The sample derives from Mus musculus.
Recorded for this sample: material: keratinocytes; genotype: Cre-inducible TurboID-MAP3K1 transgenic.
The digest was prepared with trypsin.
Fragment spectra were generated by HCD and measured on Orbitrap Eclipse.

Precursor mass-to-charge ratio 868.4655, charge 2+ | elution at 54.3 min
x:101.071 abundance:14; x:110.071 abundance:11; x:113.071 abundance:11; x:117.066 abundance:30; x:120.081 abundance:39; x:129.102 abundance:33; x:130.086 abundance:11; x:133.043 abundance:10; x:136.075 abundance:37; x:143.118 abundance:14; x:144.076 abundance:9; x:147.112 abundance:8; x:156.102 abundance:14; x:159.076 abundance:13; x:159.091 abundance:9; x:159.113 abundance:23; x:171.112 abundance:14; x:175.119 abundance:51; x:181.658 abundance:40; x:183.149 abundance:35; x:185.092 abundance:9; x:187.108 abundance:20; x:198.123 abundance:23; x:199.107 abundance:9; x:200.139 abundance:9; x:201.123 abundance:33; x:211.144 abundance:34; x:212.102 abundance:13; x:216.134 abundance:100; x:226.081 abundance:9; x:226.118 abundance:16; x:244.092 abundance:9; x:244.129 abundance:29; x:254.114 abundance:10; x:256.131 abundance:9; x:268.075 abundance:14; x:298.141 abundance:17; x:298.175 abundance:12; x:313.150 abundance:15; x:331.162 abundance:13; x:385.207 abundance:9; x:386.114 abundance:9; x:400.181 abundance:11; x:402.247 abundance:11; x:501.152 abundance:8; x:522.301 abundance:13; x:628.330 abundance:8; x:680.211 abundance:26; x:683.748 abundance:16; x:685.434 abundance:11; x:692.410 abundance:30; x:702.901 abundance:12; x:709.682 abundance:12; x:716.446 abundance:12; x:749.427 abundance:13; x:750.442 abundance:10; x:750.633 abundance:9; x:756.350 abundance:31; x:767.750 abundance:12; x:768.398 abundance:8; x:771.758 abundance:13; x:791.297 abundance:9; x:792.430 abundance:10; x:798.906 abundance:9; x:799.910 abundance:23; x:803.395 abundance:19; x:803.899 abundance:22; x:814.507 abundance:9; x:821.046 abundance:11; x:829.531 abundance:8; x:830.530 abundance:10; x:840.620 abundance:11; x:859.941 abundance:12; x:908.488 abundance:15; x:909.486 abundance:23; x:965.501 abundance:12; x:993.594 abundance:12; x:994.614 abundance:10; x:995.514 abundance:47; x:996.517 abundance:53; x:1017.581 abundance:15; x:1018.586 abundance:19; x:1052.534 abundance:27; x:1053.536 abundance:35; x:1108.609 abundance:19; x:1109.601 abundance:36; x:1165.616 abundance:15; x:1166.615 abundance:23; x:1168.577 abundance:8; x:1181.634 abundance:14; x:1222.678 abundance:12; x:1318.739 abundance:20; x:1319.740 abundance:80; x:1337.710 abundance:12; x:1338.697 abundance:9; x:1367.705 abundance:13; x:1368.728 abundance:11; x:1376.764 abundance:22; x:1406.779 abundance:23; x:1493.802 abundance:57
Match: [Carbamidomethyl]-SVSSPLLSTDAVSFLR, probability 0.70; or anything else, probability 0.30
Observed mass: 1734.916 Da
Ion assignments: 117.066 a(1), 120.081 immonium F, 175.119 y(1), 216.134 a(2), 226.118 b(2)-18, 244.129 b(2), 298.175 int. SPL, 313.150 b(3)-18, 331.162 b(3), 385.207 int. SSPL, 400.181 b(4)-18, 522.301 y(4), 628.330 b(6), 692.410 y(6), 859.941 parent-17^2+, 908.488 y(8), 995.514 y(9), 996.517 y(9) isotope, 1108.609 y(10), 1318.739 y(12)